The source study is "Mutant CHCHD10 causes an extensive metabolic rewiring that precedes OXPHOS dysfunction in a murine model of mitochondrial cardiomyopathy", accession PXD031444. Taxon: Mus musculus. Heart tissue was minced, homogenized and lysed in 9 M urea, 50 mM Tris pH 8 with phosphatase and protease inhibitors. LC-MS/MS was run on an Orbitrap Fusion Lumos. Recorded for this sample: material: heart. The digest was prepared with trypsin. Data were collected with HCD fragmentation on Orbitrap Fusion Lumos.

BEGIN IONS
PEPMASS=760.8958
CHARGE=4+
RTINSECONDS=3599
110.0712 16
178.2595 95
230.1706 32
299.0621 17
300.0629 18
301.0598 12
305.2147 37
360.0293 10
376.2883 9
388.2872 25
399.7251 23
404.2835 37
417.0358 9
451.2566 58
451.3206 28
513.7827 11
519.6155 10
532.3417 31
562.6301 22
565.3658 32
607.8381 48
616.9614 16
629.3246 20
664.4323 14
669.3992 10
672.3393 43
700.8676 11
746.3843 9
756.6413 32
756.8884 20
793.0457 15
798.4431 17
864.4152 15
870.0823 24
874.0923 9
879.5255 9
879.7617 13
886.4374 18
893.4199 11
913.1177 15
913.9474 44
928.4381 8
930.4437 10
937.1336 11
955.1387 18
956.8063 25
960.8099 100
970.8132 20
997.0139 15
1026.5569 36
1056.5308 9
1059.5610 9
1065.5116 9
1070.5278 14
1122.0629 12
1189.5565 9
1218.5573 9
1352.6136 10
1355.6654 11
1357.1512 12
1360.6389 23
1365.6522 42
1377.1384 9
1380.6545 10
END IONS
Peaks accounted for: 110.07 -> imm. H, 305.21 -> intact tag, 376.29 -> a1, 399.73 -> b4++, 404.28 -> b1, 451.32 -> y1, 513.78 -> b6++, 519.62 -> y11+++, 532.34 -> b2, 562.63 -> y12+++, 565.37 -> y2, 607.84 -> y8++, 629.32 -> y14+++, 664.43 -> y3, 669.40 -> b3, 672.34 -> y15+++, 700.87 -> y10++, 756.64 -> p-NH3++++, 756.89 -> p-NH3++++ M+1, 793.05 -> b18+++, 798.44 -> b4, 879.53 -> y5, 879.76 -> y20+++, 913.95 -> b13++, 1026.56 -> b6, 1065.51 -> y16++, 1122.06 -> y17++
Peptide call: (tmtpro)-VQHELDEAEERADIAESQVNK(tmtpro) with a sodium ion in place of a proton (+21.982 Da); the site is not settled (confidence 0.90)